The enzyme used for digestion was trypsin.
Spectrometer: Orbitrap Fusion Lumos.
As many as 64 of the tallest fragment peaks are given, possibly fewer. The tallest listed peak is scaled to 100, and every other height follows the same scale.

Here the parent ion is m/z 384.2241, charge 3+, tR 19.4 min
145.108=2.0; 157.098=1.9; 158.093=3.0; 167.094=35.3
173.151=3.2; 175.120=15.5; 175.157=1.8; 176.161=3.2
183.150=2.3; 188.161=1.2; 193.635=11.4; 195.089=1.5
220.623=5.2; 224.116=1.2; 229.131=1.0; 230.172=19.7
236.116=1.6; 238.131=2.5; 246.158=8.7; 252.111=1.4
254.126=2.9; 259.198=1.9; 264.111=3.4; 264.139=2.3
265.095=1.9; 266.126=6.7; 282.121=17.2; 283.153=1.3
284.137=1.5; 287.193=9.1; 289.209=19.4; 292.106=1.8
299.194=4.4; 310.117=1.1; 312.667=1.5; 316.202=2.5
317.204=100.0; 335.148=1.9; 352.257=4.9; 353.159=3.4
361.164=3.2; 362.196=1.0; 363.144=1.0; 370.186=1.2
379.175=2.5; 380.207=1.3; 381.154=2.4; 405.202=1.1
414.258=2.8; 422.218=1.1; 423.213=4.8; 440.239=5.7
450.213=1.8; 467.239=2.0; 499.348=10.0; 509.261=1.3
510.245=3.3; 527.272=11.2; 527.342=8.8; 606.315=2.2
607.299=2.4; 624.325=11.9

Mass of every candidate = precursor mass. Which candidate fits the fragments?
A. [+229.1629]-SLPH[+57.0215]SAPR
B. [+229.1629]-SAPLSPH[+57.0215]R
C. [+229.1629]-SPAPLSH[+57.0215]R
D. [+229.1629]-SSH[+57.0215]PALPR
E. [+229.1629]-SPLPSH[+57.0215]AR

It is E, [+229.1629]-SPLPSH[+57.0215]AR.

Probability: 0.90
Peaks accounted for: 158.093 [y1-NH3], 175.120 [y1], 220.623 [y3++], 229.131 [y2-NH3], 230.172 [tag ion], 238.131 [internal-H[+57.0215]A-CO], 246.158 [y2], 254.126 [internal-SH[+57.0215]-CO], 264.111 [internal-SH[+57.0215]-H2O], 264.139 [y4++], 266.126 [internal-H[+57.0215]A], 282.121 [internal-SH[+57.0215]], 289.209 [a1], 312.667 [y5++], 317.204 [b1], 335.148 [internal-SH[+57.0215]A-H2O], 353.159 [internal-SH[+57.0215]A], 361.164 [internal-PSH[+57.0215]-H2O], 379.175 [internal-PSH[+57.0215]], 414.258 [b2], 423.213 [y3-NH3], 440.239 [y3], 450.213 [internal-PSH[+57.0215]A], 499.348 [a3], 509.261 [y4-H2O], 510.245 [y4-NH3], 527.272 [y4], 527.342 [b3], 606.315 [y5-H2O], 607.299 [y5-NH3], 624.325 [y5]